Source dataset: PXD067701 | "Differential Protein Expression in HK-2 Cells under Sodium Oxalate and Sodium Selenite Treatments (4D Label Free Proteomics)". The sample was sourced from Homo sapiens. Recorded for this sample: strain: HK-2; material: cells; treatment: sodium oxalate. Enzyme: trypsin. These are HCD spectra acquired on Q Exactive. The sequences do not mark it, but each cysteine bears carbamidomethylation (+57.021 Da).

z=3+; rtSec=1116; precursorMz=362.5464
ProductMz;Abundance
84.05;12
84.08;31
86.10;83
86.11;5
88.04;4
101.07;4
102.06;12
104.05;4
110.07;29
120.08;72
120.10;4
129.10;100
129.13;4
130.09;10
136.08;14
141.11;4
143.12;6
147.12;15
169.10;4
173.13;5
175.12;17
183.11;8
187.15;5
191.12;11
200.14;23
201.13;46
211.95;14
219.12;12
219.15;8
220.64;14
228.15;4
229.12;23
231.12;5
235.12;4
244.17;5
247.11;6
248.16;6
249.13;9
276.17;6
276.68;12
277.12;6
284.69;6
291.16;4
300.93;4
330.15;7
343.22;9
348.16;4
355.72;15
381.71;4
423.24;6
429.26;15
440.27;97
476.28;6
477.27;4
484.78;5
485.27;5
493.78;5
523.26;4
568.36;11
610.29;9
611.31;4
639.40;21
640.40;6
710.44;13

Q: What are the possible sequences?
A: VEFAAKPPAR, 0.99

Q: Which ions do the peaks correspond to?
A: 175.12 [y1] | 343.22 [y3] | 440.27 [y4] | 220.64 [y4²⁺] | 568.36 [y5] | 284.69 [y5²⁺] | 639.40 [y6] | 710.44 [y7] | 355.72 [y7²⁺] | 429.26 [y8²⁺] | 493.78 [y9²⁺] | 229.12 [b2] | 228.15 [y2-H2O] | 423.24 [y4-NH3] | 276.17 [y5-NH3²⁺] | 484.78 [y9-H2O²⁺] | 485.27 [y9-NH3²⁺] | 201.13 [a2] | 330.15 [EFA-H2O internal] | 348.16 [EFA internal] | 84.05 [immonium E-H2O] | 84.08 [immonium K-NH3] | 102.06 [immonium E] | 120.08 [immonium F]

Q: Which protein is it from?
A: Paraspeckle component 1 (PSPC1, Q8WXF1), residues 201 to 210.

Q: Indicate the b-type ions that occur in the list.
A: b2.

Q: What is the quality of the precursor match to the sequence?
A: The calculated m/z is 362.5416, so the error is +13.3 ppm.

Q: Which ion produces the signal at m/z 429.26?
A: The ion y8²⁺ gives the peak at m/z 429.26; it corresponds to the last 8 residues (FAAKPPAR), charge 2+.